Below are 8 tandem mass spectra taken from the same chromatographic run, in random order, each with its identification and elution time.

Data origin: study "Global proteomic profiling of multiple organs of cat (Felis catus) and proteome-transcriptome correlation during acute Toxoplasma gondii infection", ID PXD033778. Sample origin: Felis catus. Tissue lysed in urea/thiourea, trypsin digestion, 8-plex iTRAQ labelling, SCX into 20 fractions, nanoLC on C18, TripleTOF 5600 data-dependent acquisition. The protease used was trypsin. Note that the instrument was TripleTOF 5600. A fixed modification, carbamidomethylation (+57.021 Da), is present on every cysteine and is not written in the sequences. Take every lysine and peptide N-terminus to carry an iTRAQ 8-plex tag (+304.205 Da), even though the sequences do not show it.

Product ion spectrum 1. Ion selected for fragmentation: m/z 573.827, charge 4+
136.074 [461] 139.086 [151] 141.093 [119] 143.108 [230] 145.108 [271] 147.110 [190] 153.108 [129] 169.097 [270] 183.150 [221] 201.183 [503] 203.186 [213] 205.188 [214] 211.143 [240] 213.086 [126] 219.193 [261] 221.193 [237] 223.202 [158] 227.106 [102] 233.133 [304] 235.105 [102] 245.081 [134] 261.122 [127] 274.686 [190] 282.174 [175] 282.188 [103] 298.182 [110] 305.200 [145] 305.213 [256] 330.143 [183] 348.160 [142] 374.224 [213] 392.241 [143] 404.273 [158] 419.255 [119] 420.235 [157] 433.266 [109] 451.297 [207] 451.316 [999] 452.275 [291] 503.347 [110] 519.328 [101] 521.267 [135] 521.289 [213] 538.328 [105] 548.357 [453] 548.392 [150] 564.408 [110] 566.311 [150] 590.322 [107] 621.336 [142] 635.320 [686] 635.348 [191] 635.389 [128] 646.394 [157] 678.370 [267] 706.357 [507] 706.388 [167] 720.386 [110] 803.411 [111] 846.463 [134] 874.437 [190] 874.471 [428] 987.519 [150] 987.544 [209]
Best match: SENAPALLPYSPLSPK (secure)
What each peak is:
136.074 [461](immonium Y) 139.086 [151](n/a) 141.093 [119](n/a) 143.108 [230](n/a) 145.108 [271](n/a) 147.110 [190](n/a) 153.108 [129](n/a) 169.097 [270](n/a) 183.150 [221](n/a) 201.183 [503](n/a) 203.186 [213](n/a) 205.188 [214](n/a) 211.143 [240](n/a) 213.086 [126](n/a) 219.193 [261](n/a) 221.193 [237](n/a) 223.202 [158](n/a) 227.106 [102](n/a) 233.133 [304](n/a) 235.105 [102](n/a) 245.081 [134](n/a) 261.122 [127](n/a) 274.686 [190](y2(2+)) 282.174 [175](n/a) 282.188 [103](n/a) 298.182 [110](n/a) 305.200 [145](n/a) 305.213 [256](n/a) 330.143 [183](n/a) 348.160 [142](n/a) 374.224 [213](n/a) 392.241 [143](b1) 404.273 [158](n/a) 419.255 [119](n/a) 420.235 [157](n/a) 433.266 [109](n/a) 451.297 [207](n/a) 451.316 [999](y1) 452.275 [291](n/a) 503.347 [110](n/a) 519.328 [101](n/a) 521.267 [135](n/a) 521.289 [213](b2) 538.328 [105](n/a) 548.357 [453](y2) 548.392 [150](n/a) 564.408 [110](n/a) 566.311 [150](n/a) 590.322 [107](n/a) 621.336 [142](n/a) 635.320 [686](b3) 635.348 [191](n/a) 635.389 [128](y3) 646.394 [157](n/a) 678.370 [267](a4) 706.357 [507](b4) 706.388 [167](n/a) 720.386 [110](n/a) 803.411 [111](b5) 846.463 [134](n/a) 874.437 [190](n/a) 874.471 [428](b6) 987.519 [150](n/a) 987.544 [209](b7)
Retention time: 37.4 min

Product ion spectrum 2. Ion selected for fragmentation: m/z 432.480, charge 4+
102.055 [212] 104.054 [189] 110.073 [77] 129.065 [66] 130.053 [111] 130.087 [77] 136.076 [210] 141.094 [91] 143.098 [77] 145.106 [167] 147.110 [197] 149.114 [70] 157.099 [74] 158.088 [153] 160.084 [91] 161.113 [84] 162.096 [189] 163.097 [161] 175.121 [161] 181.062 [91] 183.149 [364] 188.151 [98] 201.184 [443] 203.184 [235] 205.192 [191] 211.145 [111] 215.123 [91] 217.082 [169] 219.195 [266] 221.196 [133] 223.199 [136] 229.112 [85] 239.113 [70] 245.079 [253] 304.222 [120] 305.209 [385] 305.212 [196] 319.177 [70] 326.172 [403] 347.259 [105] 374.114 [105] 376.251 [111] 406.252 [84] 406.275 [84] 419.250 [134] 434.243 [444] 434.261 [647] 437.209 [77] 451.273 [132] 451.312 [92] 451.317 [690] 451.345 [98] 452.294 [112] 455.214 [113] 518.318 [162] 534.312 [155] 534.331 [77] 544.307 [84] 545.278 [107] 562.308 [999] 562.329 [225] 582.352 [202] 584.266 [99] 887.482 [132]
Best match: EQPLDEEMK (secure)
What each peak is:
102.055 [212](immonium E) 104.054 [189](immonium M) 110.073 [77](n/a) 129.065 [66](n/a) 130.053 [111](n/a) 130.087 [77](n/a) 136.076 [210](n/a) 141.094 [91](n/a) 143.098 [77](n/a) 145.106 [167](n/a) 147.110 [197](n/a) 149.114 [70](n/a) 157.099 [74](n/a) 158.088 [153](n/a) 160.084 [91](n/a) 161.113 [84](n/a) 162.096 [189](n/a) 163.097 [161](n/a) 175.121 [161](n/a) 181.062 [91](n/a) 183.149 [364](n/a) 188.151 [98](n/a) 201.184 [443](n/a) 203.184 [235](n/a) 205.192 [191](n/a) 211.145 [111](n/a) 215.123 [91](n/a) 217.082 [169](n/a) 219.195 [266](n/a) 221.196 [133](n/a) 223.199 [136](n/a) 229.112 [85](n/a) 239.113 [70](n/a) 245.079 [253](n/a) 304.222 [120](n/a) 305.209 [385](n/a) 305.212 [196](tag ion) 319.177 [70](n/a) 326.172 [403](int PLD) 347.259 [105](n/a) 374.114 [105](n/a) 376.251 [111](n/a) 406.252 [84](n/a) 406.275 [84](n/a) 419.250 [134](n/a) 434.243 [444](n/a) 434.261 [647](b1) 437.209 [77](n/a) 451.273 [132](n/a) 451.312 [92](n/a) 451.317 [690](y1) 451.345 [98](n/a) 452.294 [112](n/a) 455.214 [113](int PLDE) 518.318 [162](n/a) 534.312 [155](a2) 534.331 [77](n/a) 544.307 [84](b2-H2O) 545.278 [107](b2-NH3) 562.308 [999](b2) 562.329 [225](n/a) 582.352 [202](y2) 584.266 [99](n/a) 887.482 [132](b5)
Retention time: 24.6 min

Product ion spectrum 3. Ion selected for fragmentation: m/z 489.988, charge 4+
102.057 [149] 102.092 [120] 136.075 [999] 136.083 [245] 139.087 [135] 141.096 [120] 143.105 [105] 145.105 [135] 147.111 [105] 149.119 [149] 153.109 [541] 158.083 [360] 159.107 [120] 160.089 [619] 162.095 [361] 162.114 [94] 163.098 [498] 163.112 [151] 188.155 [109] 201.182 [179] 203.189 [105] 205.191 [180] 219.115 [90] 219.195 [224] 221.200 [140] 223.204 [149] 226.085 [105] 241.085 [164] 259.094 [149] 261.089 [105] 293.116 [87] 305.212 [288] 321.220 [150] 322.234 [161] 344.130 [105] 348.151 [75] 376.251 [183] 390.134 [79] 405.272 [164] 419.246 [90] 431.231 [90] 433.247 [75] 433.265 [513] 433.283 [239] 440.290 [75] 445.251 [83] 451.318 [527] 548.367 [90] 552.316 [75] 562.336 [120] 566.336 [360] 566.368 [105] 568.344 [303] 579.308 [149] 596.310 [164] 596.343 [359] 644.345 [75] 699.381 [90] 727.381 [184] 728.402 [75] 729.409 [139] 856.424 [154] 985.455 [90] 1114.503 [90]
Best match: QYMEEENYDK (secure)
What each peak is:
102.057 [149](n/a) 102.092 [120](n/a) 136.075 [999](immonium Y) 136.083 [245](n/a) 139.087 [135](n/a) 141.096 [120](n/a) 143.105 [105](n/a) 145.105 [135](n/a) 147.111 [105](n/a) 149.119 [149](n/a) 153.109 [541](n/a) 158.083 [360](n/a) 159.107 [120](n/a) 160.089 [619](n/a) 162.095 [361](n/a) 162.114 [94](n/a) 163.098 [498](n/a) 163.112 [151](n/a) 188.155 [109](n/a) 201.182 [179](n/a) 203.189 [105](n/a) 205.191 [180](n/a) 219.115 [90](n/a) 219.195 [224](n/a) 221.200 [140](n/a) 223.204 [149](n/a) 226.085 [105](n/a) 241.085 [164](n/a) 259.094 [149](n/a) 261.089 [105](n/a) 293.116 [87](n/a) 305.212 [288](tag ion) 321.220 [150](n/a) 322.234 [161](n/a) 344.130 [105](n/a) 348.151 [75](n/a) 376.251 [183](n/a) 390.134 [79](int MEE) 405.272 [164](a1) 419.246 [90](n/a) 431.231 [90](n/a) 433.247 [75](n/a) 433.265 [513](b1) 433.283 [239](n/a) 440.290 [75](n/a) 445.251 [83](n/a) 451.318 [527](y1) 548.367 [90](n/a) 552.316 [75](n/a) 562.336 [120](n/a) 566.336 [360](y2) 566.368 [105](n/a) 568.344 [303](a2) 579.308 [149](b2-NH3) 596.310 [164](n/a) 596.343 [359](b2) 644.345 [75](n/a) 699.381 [90](a3) 727.381 [184](b3) 728.402 [75](n/a) 729.409 [139](y3) 856.424 [154](b4) 985.455 [90](b5) 1114.503 [90](b6)
Retention time: 24.8 min

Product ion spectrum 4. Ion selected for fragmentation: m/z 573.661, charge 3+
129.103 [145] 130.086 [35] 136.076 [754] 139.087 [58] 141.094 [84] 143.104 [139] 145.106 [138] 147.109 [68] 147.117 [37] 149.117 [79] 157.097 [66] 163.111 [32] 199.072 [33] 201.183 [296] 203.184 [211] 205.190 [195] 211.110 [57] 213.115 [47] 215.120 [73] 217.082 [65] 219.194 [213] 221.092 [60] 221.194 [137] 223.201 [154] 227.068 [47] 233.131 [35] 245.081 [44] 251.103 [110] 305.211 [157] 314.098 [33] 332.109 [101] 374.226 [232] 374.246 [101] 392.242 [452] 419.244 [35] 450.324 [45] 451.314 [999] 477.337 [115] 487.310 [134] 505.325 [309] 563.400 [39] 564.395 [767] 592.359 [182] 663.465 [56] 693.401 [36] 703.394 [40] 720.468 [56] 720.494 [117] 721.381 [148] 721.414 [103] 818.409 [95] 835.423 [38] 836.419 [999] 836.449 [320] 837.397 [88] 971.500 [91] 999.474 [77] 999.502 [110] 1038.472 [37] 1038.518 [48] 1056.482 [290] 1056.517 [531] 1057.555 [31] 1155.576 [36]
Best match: SLSEDYGVLK (secure)
What each peak is:
129.103 [145](int GV-CO) 130.086 [35](n/a) 136.076 [754](immonium Y) 139.087 [58](n/a) 141.094 [84](n/a) 143.104 [139](n/a) 145.106 [138](n/a) 147.109 [68](n/a) 147.117 [37](n/a) 149.117 [79](n/a) 157.097 [66](int GV) 163.111 [32](n/a) 199.072 [33](int SE-H2O) 201.183 [296](n/a) 203.184 [211](n/a) 205.190 [195](n/a) 211.110 [57](n/a) 213.115 [47](n/a) 215.120 [73](n/a) 217.082 [65](int SE) 219.194 [213](n/a) 221.092 [60](int YG) 221.194 [137](n/a) 223.201 [154](n/a) 227.068 [47](n/a) 233.131 [35](n/a) 245.081 [44](n/a) 251.103 [110](n/a) 305.211 [157](tag ion) 314.098 [33](int SED-H2O) 332.109 [101](int SED) 374.226 [232](n/a) 374.246 [101](n/a) 392.242 [452](b1) 419.244 [35](n/a) 450.324 [45](n/a) 451.314 [999](y1) 477.337 [115](a2) 487.310 [134](b2-H2O) 505.325 [309](b2) 563.400 [39](n/a) 564.395 [767](y2) 592.359 [182](b3) 663.465 [56](y3) 693.401 [36](a4) 703.394 [40](b4-H2O) 720.468 [56](n/a) 720.494 [117](y4) 721.381 [148](n/a) 721.414 [103](b4) 818.409 [95](b5-H2O) 835.423 [38](n/a) 836.419 [999](b5) 836.449 [320](n/a) 837.397 [88](n/a) 971.500 [91](n/a) 999.474 [77](n/a) 999.502 [110](b6) 1038.472 [37](n/a) 1038.518 [48](b7-H2O) 1056.482 [290](n/a) 1056.517 [531](b7) 1057.555 [31](n/a) 1155.576 [36](b8)
Retention time: 30.7 min

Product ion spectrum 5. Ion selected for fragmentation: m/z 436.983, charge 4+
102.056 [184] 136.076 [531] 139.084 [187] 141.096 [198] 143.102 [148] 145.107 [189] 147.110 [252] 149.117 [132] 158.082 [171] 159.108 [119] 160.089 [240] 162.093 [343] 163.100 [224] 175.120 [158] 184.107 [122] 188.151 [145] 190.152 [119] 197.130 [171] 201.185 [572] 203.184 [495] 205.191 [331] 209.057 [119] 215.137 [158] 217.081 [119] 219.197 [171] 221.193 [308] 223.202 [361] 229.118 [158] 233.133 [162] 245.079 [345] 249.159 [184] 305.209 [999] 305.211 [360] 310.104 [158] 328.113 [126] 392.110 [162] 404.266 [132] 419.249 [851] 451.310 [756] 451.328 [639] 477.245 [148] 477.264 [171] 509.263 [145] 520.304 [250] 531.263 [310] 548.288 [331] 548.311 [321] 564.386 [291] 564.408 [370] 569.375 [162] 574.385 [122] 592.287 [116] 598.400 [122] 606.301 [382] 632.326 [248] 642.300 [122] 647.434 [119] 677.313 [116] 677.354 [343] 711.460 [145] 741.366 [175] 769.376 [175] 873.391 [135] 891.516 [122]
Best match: NEEIDEM[Oxidation]LK (secure)
What each peak is:
102.056 [184](n/a) 136.076 [531](n/a) 139.084 [187](n/a) 141.096 [198](n/a) 143.102 [148](n/a) 145.107 [189](n/a) 147.110 [252](n/a) 149.117 [132](n/a) 158.082 [171](n/a) 159.108 [119](n/a) 160.089 [240](n/a) 162.093 [343](n/a) 163.100 [224](n/a) 175.120 [158](n/a) 184.107 [122](n/a) 188.151 [145](n/a) 190.152 [119](n/a) 197.130 [171](n/a) 201.185 [572](n/a) 203.184 [495](n/a) 205.191 [331](n/a) 209.057 [119](n/a) 215.137 [158](n/a) 217.081 [119](n/a) 219.197 [171](n/a) 221.193 [308](n/a) 223.202 [361](n/a) 229.118 [158](n/a) 233.133 [162](n/a) 245.079 [345](n/a) 249.159 [184](n/a) 305.209 [999](tag ion) 305.211 [360](n/a) 310.104 [158](n/a) 328.113 [126](n/a) 392.110 [162](n/a) 404.266 [132](n/a) 419.249 [851](b1) 451.310 [756](y1) 451.328 [639](n/a) 477.245 [148](n/a) 477.264 [171](n/a) 509.263 [145](n/a) 520.304 [250](n/a) 531.263 [310](b2-NH3) 548.288 [331](b2) 548.311 [321](n/a) 564.386 [291](y2) 564.408 [370](n/a) 569.375 [162](n/a) 574.385 [122](n/a) 592.287 [116](n/a) 598.400 [122](n/a) 606.301 [382](n/a) 632.326 [248](n/a) 642.300 [122](n/a) 647.434 [119](n/a) 677.313 [116](n/a) 677.354 [343](n/a) 711.460 [145](n/a) 741.366 [175](n/a) 769.376 [175](n/a) 873.391 [135](n/a) 891.516 [122](n/a)
Retention time: 25.8 min

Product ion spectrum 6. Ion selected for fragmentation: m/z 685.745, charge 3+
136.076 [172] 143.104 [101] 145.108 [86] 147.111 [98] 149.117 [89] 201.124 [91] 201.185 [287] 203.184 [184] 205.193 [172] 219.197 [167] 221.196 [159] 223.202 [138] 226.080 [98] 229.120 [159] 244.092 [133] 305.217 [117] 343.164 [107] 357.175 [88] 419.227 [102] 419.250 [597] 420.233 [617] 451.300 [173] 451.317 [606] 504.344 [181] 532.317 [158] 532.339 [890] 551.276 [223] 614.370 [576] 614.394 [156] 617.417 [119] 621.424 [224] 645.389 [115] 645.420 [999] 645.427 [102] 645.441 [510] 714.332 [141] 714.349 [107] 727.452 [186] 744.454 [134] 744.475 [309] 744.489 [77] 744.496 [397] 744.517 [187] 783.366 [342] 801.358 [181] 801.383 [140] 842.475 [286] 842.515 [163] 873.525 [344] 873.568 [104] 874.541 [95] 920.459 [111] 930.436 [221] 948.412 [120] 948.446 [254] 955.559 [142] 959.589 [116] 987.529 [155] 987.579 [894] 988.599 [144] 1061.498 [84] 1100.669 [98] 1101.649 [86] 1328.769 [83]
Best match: NLLVENIIDIYK (secure)
What each peak is:
136.076 [172](immonium Y) 143.104 [101](n/a) 145.108 [86](n/a) 147.111 [98](n/a) 149.117 [89](n/a) 201.124 [91](n/a) 201.185 [287](n/a) 203.184 [184](n/a) 205.193 [172](n/a) 219.197 [167](n/a) 221.196 [159](n/a) 223.202 [138](n/a) 226.080 [98](int EN-H2O) 229.120 [159](n/a) 244.092 [133](int EN) 305.217 [117](n/a) 343.164 [107](n/a) 357.175 [88](int ENI) 419.227 [102](n/a) 419.250 [597](b1) 420.233 [617](n/a) 451.300 [173](n/a) 451.317 [606](y1) 504.344 [181](a2) 532.317 [158](n/a) 532.339 [890](b2) 551.276 [223](n/a) 614.370 [576](y2) 614.394 [156](n/a) 617.417 [119](a3) 621.424 [224](n/a) 645.389 [115](n/a) 645.420 [999](b3) 645.427 [102](n/a) 645.441 [510](n/a) 714.332 [141](n/a) 714.349 [107](n/a) 727.452 [186](y3) 744.454 [134](n/a) 744.475 [309](n/a) 744.489 [77](b4) 744.496 [397](n/a) 744.517 [187](n/a) 783.366 [342](n/a) 801.358 [181](n/a) 801.383 [140](n/a) 842.475 [286](n/a) 842.515 [163](n/a) 873.525 [344](b5) 873.568 [104](n/a) 874.541 [95](n/a) 920.459 [111](n/a) 930.436 [221](n/a) 948.412 [120](n/a) 948.446 [254](n/a) 955.559 [142](y5) 959.589 [116](n/a) 987.529 [155](n/a) 987.579 [894](b6) 988.599 [144](n/a) 1061.498 [84](n/a) 1100.669 [98](b7) 1101.649 [86](n/a) 1328.769 [83](b9)
Retention time: 51.0 min

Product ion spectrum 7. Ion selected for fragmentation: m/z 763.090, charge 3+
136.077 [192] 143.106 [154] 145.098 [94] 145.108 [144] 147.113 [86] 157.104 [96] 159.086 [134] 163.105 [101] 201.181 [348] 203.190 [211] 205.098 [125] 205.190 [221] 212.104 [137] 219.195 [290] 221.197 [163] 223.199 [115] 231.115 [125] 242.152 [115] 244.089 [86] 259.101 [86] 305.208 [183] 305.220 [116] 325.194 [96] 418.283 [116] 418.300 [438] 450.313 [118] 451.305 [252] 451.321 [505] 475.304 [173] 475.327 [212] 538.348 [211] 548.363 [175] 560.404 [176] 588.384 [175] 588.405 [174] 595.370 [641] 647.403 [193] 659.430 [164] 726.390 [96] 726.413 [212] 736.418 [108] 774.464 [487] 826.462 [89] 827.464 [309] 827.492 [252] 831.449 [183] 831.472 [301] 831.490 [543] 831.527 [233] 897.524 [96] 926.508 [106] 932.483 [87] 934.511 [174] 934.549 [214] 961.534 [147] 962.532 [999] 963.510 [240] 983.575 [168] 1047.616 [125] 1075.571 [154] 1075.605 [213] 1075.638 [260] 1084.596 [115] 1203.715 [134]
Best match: LGIADGMLQTGVTMGSK (secure)
What each peak is:
136.077 [192](n/a) 143.106 [154](n/a) 145.098 [94](n/a) 145.108 [144](n/a) 147.113 [86](n/a) 157.104 [96](n/a) 159.086 [134](n/a) 163.105 [101](n/a) 201.181 [348](n/a) 203.190 [211](n/a) 205.098 [125](n/a) 205.190 [221](n/a) 212.104 [137](n/a) 219.195 [290](n/a) 221.197 [163](n/a) 223.199 [115](n/a) 231.115 [125](n/a) 242.152 [115](int LQ) 244.089 [86](n/a) 259.101 [86](n/a) 305.208 [183](n/a) 305.220 [116](n/a) 325.194 [96](n/a) 418.283 [116](n/a) 418.300 [438](b1) 450.313 [118](n/a) 451.305 [252](n/a) 451.321 [505](y1) 475.304 [173](n/a) 475.327 [212](b2) 538.348 [211](y2) 548.363 [175](n/a) 560.404 [176](a3) 588.384 [175](n/a) 588.405 [174](b3) 595.370 [641](y3) 647.403 [193](n/a) 659.430 [164](b4) 726.390 [96](n/a) 726.413 [212](y4) 736.418 [108](n/a) 774.464 [487](b5) 826.462 [89](n/a) 827.464 [309](y5) 827.492 [252](n/a) 831.449 [183](n/a) 831.472 [301](n/a) 831.490 [543](b6) 831.527 [233](n/a) 897.524 [96](n/a) 926.508 [106](n/a) 932.483 [87](n/a) 934.511 [174](n/a) 934.549 [214](n/a) 961.534 [147](n/a) 962.532 [999](b7) 963.510 [240](n/a) 983.575 [168](n/a) 1047.616 [125](a8) 1075.571 [154](n/a) 1075.605 [213](b8) 1075.638 [260](n/a) 1084.596 [115](y8) 1203.715 [134](n/a)
Retention time: 43.0 min

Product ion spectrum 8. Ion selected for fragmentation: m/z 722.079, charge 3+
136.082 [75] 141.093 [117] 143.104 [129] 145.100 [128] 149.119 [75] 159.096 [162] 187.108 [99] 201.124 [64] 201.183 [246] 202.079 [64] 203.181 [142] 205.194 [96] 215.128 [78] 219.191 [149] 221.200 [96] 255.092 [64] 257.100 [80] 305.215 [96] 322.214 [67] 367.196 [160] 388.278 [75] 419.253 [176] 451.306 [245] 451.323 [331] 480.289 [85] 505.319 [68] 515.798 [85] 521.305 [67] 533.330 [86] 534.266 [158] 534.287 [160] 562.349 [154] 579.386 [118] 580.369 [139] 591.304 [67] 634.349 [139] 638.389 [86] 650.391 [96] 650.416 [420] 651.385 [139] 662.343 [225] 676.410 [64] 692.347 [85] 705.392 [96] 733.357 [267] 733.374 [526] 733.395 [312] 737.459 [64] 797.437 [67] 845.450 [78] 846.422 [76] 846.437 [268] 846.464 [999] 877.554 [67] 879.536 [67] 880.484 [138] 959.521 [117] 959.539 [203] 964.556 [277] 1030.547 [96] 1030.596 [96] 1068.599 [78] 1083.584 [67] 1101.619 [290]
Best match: NDGAAILAAVSNIAQK (secure)
What each peak is:
136.082 [75](n/a) 141.093 [117](n/a) 143.104 [129](n/a) 145.100 [128](n/a) 149.119 [75](n/a) 159.096 [162](n/a) 187.108 [99](int VS) 201.124 [64](n/a) 201.183 [246](n/a) 202.079 [64](n/a) 203.181 [142](n/a) 205.194 [96](n/a) 215.128 [78](n/a) 219.191 [149](n/a) 221.200 [96](n/a) 255.092 [64](n/a) 257.100 [80](n/a) 305.215 [96](tag ion) 322.214 [67](n/a) 367.196 [160](n/a) 388.278 [75](n/a) 419.253 [176](b1) 451.306 [245](n/a) 451.323 [331](y1) 480.289 [85](n/a) 505.319 [68](n/a) 515.798 [85](n/a) 521.305 [67](n/a) 533.330 [86](n/a) 534.266 [158](n/a) 534.287 [160](b2) 562.349 [154](y2-NH3) 579.386 [118](y2) 580.369 [139](n/a) 591.304 [67](b3) 634.349 [139](a4) 638.389 [86](n/a) 650.391 [96](n/a) 650.416 [420](y3) 651.385 [139](y10-NH3(2+)) 662.343 [225](b4) 676.410 [64](n/a) 692.347 [85](n/a) 705.392 [96](n/a) 733.357 [267](n/a) 733.374 [526](b5) 733.395 [312](n/a) 737.459 [64](n/a) 797.437 [67](n/a) 845.450 [78](n/a) 846.422 [76](n/a) 846.437 [268](n/a) 846.464 [999](b6) 877.554 [67](y5) 879.536 [67](n/a) 880.484 [138](n/a) 959.521 [117](n/a) 959.539 [203](b7) 964.556 [277](y6) 1030.547 [96](n/a) 1030.596 [96](b8) 1068.599 [78](n/a) 1083.584 [67](n/a) 1101.619 [290](b9)
Retention time: 47.0 min